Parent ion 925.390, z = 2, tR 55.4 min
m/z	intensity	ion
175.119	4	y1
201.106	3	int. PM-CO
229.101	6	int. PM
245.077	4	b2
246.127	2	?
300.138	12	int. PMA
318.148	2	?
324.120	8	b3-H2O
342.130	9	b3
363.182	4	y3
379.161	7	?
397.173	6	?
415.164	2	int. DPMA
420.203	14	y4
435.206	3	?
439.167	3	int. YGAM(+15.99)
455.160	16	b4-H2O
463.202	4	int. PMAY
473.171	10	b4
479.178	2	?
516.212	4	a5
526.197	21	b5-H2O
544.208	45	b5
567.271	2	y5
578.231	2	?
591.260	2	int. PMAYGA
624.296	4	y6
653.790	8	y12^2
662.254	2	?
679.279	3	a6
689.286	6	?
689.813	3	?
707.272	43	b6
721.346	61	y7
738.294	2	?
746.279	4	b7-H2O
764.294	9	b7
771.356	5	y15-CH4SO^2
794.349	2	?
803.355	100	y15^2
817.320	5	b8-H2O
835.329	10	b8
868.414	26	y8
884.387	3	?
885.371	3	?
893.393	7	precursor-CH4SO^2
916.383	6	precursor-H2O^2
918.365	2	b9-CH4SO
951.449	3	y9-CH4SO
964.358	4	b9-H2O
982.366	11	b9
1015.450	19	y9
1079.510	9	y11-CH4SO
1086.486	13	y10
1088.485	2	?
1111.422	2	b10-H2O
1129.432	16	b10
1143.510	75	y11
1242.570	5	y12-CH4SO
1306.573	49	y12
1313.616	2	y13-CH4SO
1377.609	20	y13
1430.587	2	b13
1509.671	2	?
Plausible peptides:
- EDPMAYGAM(+15.99)FPGFGGMR | confident
Order not fixed by the main ion series: E1-D2, G15-M16

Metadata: Sample species: Homo sapiens. The digestion used trypsin. Fragmentation: HCD.